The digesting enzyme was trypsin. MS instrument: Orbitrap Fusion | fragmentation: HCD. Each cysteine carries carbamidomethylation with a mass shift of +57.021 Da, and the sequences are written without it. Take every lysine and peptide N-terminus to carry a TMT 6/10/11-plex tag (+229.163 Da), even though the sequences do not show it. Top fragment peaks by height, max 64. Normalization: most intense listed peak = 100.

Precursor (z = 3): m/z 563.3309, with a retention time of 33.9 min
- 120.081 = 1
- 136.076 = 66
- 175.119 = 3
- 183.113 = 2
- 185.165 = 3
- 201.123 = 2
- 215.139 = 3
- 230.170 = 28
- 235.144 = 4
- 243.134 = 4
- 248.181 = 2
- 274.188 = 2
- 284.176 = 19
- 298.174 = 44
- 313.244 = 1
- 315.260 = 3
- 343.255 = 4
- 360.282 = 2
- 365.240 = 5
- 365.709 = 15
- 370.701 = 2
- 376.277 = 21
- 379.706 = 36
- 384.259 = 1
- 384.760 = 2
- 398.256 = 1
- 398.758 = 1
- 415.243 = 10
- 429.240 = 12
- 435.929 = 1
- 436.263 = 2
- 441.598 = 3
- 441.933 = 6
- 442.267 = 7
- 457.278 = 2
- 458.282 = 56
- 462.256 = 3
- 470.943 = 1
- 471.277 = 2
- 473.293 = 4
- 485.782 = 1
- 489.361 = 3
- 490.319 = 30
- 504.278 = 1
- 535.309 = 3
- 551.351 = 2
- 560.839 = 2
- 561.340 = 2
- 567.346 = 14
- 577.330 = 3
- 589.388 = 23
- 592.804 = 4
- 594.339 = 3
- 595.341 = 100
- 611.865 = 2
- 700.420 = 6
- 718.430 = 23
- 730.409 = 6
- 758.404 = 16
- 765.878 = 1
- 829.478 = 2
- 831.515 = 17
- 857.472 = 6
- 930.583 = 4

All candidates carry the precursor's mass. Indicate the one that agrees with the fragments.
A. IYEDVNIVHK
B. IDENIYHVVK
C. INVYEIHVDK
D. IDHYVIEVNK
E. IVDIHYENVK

D. In terms of matched b and y ions, the counts are 2 for A, 3 for B, 2 for C, 15 for D and 5 for E.

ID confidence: high
Ions assigned:
y1: 376.28
y2: 490.32
y3: 589.39
y4: 718.43
y5: 831.52
y6: 930.58
b1: 343.26
b2: 458.28
b3: 595.34
b3++: 298.17
b4: 758.40
b4++: 379.71
b5: 857.47
b5++: 429.24
b6++: 485.78
y2-NH3: 473.29
y4-H2O: 700.42
y6-NH3++: 457.28
b3-H2O: 577.33
b4-H2O++: 370.70
a1: 315.26
a3: 567.35
a4: 730.41
a5: 829.48
internal IE-CO: 215.14
internal IE: 243.13
imm Y: 136.08
tag ion: 230.17